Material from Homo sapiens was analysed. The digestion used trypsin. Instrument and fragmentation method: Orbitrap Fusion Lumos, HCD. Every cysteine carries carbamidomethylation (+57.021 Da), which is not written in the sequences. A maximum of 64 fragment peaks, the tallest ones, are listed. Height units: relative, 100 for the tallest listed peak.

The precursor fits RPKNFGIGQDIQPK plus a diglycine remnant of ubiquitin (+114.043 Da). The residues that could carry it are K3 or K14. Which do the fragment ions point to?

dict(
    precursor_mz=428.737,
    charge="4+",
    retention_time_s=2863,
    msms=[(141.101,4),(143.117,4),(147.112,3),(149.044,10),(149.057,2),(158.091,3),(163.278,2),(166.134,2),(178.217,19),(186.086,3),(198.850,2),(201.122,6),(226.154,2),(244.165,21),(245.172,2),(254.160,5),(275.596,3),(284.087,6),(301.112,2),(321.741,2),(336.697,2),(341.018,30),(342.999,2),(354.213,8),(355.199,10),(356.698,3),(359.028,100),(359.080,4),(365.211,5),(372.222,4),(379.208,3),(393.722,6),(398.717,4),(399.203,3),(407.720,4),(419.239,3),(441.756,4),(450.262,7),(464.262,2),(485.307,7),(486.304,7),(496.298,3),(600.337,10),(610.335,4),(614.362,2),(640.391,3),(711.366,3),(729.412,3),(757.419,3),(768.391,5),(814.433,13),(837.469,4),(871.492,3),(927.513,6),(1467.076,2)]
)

K3 is the site: RPK[+114.0429]NFGIGQDIQPK. The signal assigned to y2 at 244.165, y5 at 600.337 and b6 at 814.433 is compatible with K3 and not with K14.

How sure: very high
Matched peaks:
m/z 147.112: y1
m/z 226.154: y2-H2O
m/z 244.165: y2
m/z 254.160: b2
m/z 301.112: internal GQD
m/z 354.213: y3-H2O
m/z 355.199: y3-NH3
m/z 372.222: y3
m/z 379.208: b5^2
m/z 398.717: b6-H2O^2
m/z 399.203: b6-NH3^2
m/z 407.720: b6^2
m/z 464.262: b7^2
m/z 485.307: y4
m/z 496.298: b3
m/z 600.337: y5
m/z 610.335: b4
m/z 711.366: y6-NH3
m/z 729.412: a5
m/z 757.419: b5
m/z 768.391: y7-NH3
m/z 814.433: b6
m/z 927.513: b7